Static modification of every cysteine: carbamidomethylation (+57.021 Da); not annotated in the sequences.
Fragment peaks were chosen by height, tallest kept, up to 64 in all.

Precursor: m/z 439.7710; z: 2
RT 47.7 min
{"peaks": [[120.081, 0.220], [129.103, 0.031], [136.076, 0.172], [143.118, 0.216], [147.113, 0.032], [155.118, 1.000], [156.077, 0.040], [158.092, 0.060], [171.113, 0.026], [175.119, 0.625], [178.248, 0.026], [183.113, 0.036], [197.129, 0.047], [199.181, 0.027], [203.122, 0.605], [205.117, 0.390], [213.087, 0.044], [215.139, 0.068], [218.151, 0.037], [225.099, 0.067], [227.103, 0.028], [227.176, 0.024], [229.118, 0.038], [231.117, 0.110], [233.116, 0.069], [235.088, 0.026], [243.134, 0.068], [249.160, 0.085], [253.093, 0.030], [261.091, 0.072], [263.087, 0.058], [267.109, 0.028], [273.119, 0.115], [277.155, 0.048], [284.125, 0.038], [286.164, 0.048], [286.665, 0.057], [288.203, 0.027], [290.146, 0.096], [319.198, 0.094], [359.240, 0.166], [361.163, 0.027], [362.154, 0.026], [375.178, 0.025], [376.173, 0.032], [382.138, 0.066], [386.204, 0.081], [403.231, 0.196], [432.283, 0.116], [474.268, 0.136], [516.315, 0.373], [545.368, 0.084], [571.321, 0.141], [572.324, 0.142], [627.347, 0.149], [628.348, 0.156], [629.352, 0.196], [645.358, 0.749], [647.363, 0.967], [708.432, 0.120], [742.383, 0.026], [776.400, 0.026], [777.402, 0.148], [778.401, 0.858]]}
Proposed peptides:
1) GLYIITAK (0.85)
2) other (0.15)
Modified residues: none; Chemical formula: C42H71N9O11; Precursor error: +0.2 ppm; Matched intensity: 9%; Bonds covered: 6 of 7; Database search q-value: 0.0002; From protein: High molecular weight rubredoxin (hrb, Q9FDN6); Protein positions: 12-19; Organism: Moorella thermoacetica; Precursor neutral mass: 877.527 Da; Cleavage: one end was not made by the enzyme
Matched peaks:
y1: 147.113
y2: 218.151
y3: 319.198
y4: 432.283
y5: 545.368
y6: 708.432
b2: 171.113
y1-H2O: 129.103
a2: 143.118
Y immonium: 136.076

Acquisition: Organism(s): Moorella thermoacetica ATCC 39073. Experimental condition: strain: ATCC 39073. Digestion of the proteins employed trypsin. Precursors were fragmented using HCD; instrument: Orbitrap Fusion Lumos.